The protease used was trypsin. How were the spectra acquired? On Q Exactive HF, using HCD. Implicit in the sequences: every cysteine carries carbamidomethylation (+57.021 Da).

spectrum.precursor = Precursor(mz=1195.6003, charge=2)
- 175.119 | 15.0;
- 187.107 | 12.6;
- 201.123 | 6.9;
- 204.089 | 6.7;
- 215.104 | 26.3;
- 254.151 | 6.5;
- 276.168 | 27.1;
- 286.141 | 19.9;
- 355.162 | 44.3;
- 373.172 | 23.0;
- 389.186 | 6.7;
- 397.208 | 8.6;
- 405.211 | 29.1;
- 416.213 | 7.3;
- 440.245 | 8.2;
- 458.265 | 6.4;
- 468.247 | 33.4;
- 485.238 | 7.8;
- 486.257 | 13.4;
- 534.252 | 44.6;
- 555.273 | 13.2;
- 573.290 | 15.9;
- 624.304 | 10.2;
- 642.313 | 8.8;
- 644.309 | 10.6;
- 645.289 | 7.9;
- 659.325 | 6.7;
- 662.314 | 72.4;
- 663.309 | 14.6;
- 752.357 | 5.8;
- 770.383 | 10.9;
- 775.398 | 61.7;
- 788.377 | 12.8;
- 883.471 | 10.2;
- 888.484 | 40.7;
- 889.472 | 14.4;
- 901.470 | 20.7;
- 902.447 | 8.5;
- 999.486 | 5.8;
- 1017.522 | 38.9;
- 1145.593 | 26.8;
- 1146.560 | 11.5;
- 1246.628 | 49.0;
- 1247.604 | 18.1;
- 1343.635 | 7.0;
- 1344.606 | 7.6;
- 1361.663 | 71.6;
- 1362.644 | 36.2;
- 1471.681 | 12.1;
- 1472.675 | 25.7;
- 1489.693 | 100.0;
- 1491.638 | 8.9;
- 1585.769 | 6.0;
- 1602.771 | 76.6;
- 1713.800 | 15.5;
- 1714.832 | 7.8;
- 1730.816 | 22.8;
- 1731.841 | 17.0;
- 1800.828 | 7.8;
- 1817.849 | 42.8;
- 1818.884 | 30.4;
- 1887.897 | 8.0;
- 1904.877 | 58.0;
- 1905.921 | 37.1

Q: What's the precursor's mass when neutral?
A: 2389.186 Da, where the mass equals 2 times (m/z − 1.00728).

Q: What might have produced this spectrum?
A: DVASLSSQLQDTQELLQEETR
Estimated probability: 0.99

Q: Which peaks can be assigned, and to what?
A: {"y5+": 662.314, "y11+": 1361.663, "y6+": 775.398, "y10+": 1246.628, "y4+": 534.252, "b4-H2O+": 355.162, "y7+": 888.484, "y8+": 1017.522, "b5-H2O+": 468.247, "y3+": 405.211, "y2+": 276.168, "y9+": 1145.593, "b2+": 215.104, "y12-NH3+": 1472.675, "b4+": 373.172, "b9+": 901.470, "b3+": 286.141, "b6+": 573.290, "y1+": 175.119, "b5+": 486.257, "b6-H2O+": 555.273, "b8+": 788.377, "a2+": 187.107, "b8-H2O+": 770.383, "y5-H2O+": 644.309, "b7-H2O+": 642.313, "y16-NH3+": 1887.897, "y5-NH3+": 645.289, "internal QLQD": 485.238, "internal LSSQ": 416.213, "y11-H2O+": 1343.635, "internal SL": 201.123, "a5+": 458.265, "y13-NH3+": 1585.769}

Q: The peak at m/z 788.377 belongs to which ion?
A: At m/z 788.377: b8+, corresponding to the first 8 residues (DVASLSSQ), charge 1+.

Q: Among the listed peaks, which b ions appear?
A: b2, b3, b4, b5, b6, b8 and b9.

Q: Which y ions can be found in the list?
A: y1, y2, y3, y4, y5, y6, y7, y8, y9, y10 and y11.